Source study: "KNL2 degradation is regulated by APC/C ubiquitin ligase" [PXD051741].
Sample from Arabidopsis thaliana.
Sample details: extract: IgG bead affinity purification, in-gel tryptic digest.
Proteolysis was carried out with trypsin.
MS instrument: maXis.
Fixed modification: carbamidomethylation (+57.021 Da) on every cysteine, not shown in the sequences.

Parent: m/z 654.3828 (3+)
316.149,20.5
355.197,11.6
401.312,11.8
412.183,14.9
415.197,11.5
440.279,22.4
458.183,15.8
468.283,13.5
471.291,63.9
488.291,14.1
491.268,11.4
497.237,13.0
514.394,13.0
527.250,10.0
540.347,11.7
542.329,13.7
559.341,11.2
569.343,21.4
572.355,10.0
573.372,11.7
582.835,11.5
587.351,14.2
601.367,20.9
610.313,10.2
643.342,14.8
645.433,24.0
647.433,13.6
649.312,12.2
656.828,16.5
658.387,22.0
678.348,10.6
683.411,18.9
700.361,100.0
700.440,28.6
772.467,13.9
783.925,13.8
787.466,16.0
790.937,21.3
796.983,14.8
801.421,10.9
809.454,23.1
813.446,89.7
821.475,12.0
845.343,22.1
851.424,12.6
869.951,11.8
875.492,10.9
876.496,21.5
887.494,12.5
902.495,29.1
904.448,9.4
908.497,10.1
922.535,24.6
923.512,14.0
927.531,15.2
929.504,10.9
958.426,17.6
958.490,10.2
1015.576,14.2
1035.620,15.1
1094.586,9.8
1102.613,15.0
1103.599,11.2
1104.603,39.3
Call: VLGGGLAPGSLILIGGDPGIGK
Conf.: 90%
PTMs: none
Chemical formula: C89H153N23O26
Monoisotopic mass: 1960.1357 Da
Precursor error: -4.7 ppm
Explained intensity: 30%
Order taken from the database: V1-S10, G16-D17, P18-K22
Peaks accounted for: {"int. PGSL": 355.197, "int. PGSLI": 468.283, "y5": 471.291, "y7": 643.342, "y8": 700.361, "b10": 809.454, "y9": 813.446, "b11": 922.535, "b12": 1035.620}